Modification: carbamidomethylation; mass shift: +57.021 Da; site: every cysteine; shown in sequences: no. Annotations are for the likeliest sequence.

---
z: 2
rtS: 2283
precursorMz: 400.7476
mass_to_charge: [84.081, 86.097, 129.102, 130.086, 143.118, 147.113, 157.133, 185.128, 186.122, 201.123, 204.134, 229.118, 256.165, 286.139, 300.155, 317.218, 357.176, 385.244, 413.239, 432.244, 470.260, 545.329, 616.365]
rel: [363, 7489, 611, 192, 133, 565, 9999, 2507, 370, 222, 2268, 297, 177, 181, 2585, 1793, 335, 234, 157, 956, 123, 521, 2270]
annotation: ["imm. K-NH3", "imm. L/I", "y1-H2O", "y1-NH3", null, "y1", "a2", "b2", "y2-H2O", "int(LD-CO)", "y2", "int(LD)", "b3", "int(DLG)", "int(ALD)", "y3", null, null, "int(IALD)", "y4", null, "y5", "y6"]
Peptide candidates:
  AIALDLGK (confidence 99%)
Modified residues: none
Calculated mass: 799.4804 Da
Precursor error: +0.4 ppm
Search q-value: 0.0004
Organism: Phaeodactylum tricornutum

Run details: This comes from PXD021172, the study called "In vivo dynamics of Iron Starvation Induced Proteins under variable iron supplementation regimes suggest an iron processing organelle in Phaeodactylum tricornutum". The sample was sourced from Phaeodactylum tricornutum. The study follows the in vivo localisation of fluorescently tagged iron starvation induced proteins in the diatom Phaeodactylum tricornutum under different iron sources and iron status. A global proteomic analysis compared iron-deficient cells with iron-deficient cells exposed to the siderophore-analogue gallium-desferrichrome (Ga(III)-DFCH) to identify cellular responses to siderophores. Experimental condition: material: cells. The proteins had been digested by trypsin. Recorded on Q Exactive Plus.